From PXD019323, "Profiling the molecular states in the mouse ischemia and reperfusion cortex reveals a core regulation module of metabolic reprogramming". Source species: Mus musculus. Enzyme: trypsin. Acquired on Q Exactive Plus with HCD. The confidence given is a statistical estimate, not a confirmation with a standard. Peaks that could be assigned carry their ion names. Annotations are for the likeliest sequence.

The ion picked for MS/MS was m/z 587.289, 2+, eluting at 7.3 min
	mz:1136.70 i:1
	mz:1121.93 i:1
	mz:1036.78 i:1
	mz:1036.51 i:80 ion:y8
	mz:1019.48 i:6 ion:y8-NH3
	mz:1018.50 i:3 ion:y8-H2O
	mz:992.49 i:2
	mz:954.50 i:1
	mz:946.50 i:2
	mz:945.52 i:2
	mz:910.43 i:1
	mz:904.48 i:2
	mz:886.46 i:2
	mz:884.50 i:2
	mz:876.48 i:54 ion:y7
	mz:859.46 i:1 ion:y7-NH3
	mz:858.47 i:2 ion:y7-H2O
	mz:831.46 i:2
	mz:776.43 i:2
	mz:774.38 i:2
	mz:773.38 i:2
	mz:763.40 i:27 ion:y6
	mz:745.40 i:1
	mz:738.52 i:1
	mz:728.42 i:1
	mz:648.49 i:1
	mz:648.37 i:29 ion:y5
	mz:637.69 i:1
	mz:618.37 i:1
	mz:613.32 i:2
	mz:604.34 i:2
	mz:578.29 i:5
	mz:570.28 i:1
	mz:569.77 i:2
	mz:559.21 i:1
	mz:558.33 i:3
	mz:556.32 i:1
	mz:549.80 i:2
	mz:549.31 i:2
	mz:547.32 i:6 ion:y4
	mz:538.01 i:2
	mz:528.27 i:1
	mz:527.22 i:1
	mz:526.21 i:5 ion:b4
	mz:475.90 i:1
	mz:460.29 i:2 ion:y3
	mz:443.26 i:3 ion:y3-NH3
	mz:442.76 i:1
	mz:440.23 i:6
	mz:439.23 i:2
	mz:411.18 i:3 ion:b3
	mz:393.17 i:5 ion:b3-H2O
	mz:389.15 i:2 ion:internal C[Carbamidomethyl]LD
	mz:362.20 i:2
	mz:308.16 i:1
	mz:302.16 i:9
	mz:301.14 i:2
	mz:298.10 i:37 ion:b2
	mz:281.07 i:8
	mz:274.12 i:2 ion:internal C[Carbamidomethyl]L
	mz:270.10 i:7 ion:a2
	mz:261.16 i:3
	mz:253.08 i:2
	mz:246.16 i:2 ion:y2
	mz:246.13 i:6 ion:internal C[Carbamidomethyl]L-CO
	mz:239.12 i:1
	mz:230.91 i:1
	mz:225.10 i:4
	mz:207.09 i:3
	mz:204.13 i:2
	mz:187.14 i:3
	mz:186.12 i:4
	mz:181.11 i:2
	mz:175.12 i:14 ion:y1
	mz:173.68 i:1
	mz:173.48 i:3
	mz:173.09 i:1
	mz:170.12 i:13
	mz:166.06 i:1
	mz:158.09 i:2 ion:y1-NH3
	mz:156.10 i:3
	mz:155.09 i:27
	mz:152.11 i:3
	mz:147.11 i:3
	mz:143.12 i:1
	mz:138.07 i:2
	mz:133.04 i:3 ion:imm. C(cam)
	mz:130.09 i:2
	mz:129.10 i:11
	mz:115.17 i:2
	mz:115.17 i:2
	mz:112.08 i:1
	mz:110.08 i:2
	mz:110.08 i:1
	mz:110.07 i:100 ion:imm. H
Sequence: HC[Carbamidomethyl]LDTSK[hydroxyisobutyryl]AR - 0.90
PTMs: carbamidomethylation on C2 and hydroxyisobutyrylation on K7; Elemental formula: C47H80N16O17S; Calculated monoisotopic mass: 1172.5608 Da; Bond coverage: 8 of 8